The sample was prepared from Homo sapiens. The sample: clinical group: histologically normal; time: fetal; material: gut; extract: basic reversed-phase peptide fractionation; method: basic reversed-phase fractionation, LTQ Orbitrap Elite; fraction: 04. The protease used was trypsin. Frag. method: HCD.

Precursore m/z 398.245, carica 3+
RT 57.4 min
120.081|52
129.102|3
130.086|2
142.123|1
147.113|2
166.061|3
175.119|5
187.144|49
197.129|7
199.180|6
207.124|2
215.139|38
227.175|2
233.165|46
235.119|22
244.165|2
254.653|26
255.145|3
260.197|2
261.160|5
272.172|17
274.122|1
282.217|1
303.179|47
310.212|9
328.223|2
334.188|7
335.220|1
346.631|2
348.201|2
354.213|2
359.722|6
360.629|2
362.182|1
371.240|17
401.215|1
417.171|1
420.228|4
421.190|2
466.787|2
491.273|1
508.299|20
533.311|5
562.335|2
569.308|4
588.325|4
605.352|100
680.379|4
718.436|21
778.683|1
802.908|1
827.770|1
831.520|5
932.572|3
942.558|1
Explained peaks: 120.081: imm(F) | 175.119: y_1 | 187.144: int. IT-CO | 197.129: int. VP | 199.180: int. LL-CO | 207.124: int. PH-CO | 215.139: int. IT | 227.175: int. LL | 233.165: a_2 | 235.119: int. PH | 254.653: y_4^2+ | 255.145: y_2-NH3 | 261.160: b_2 | 272.172: y_2 | 303.179: y_5^2+ | 310.212: int. ITL-H2O | 328.223: int. ITL | 334.188: int. PHV | 348.201: int. LPH | 354.213: y_3-NH3 | 359.722: y_6^2+ | 371.240: y_3 | 466.787: y_8^2+ | 491.273: y_4-NH3 | 508.299: y_4 | 588.325: y_5-NH3 | 605.352: y_5 | 718.436: y_6 | 831.520: y_7 | 932.572: y_8
Proposed peptide: FITLLPHVPR 0.99
Molecular formula: C58H93N15O12
Theoretical neutral mass: 1191.7128 Da
Protein: Cytochrome P450 2W1 (CYP2W1, Q8TAV3)
Observed mass: 1191.713 Da